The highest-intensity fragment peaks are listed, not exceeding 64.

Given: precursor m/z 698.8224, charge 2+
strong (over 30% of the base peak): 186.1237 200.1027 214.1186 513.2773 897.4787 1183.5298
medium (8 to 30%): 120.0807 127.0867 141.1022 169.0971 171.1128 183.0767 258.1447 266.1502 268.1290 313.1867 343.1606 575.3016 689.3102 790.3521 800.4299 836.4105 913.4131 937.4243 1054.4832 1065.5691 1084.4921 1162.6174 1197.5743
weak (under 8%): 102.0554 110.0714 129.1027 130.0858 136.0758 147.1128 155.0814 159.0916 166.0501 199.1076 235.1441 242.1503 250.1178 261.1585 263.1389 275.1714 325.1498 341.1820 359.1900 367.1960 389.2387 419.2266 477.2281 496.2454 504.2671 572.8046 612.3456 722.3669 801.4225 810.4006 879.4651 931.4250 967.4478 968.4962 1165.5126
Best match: NVESMNFADIEK
Certainty: 99%
PTMs: none; Monoisotopic mass: 1395.6340 Da; Explained intensity: 34%; Bond coverage: 9 of 11; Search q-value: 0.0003; Order not fixed by the main ion series: N1-V2, I10-E11
Fragment matches: 147.1128 y1, 389.2387 y3, 504.2671 y4, 575.3016 y5, 722.3669 y6, 836.4105 y7, 967.4478 y8, 1054.4832 y9, 1183.5298 y10, 214.1186 b2, 343.1606 b3, 129.1027 y1-H2O, 130.0858 y1-NH3, 258.1447 y2-H2O, 1165.5126 y10-H2O, 325.1498 b3-H2O, 186.1237 a2, 102.0554 imm E, 120.0807 imm F

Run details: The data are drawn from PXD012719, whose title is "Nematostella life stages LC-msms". This sample is of Nematostella vectensis origin. The digesting enzyme was trypsin. Which instrument? Q Exactive. Fragment peaks have been charge-reduced to 1+ wherever their charge could be determined.